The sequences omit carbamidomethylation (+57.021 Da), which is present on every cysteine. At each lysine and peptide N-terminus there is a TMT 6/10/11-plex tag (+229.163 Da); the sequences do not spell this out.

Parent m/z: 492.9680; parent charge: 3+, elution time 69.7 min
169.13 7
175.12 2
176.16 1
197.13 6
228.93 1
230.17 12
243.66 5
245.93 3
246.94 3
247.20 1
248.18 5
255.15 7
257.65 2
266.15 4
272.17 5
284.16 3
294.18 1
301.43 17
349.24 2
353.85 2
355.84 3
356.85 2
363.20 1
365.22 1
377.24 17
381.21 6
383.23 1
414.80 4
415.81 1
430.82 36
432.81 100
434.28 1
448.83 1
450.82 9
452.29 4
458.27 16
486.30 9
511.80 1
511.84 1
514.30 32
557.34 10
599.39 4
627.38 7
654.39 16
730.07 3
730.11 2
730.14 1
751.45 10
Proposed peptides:
1. FHLVPPVSVPR [99%]
Molecular formula: C68[13C]4H114N17[15N]O15; Explained intensity: 42%; Organism: Mus musculus; Order not fixed by the main ion series: S8-V9
Annotation: b2 at 514.30; b1 at 377.24; y4 at 458.27; y6 at 654.39; tag ion at 230.17; y5 at 557.34; y7 at 751.45; a2 at 486.30; b3 at 627.38; y2-NH3 at 255.15; int PPVS at 381.21; y2 at 272.17; a3 at 599.39; int PVS-H2O at 266.15; int PVS at 284.16; y1 at 175.12; b2(2+) at 257.65; a1 at 349.24; int PVSV at 383.23; int VPP at 294.18

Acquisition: The specimen is from Mus musculus. Recorded for this sample: run type: fraction series; material: hippocampus; time: 12 months of age; extract: RIPA-insoluble fraction (8 M urea, 2% SDS); tmt mix: wild type and N40K transgenic; fraction: 35. Proteins were subjected to digestion with trypsin. Recorded with HCD fragmentation (instrument: Q Exactive HF).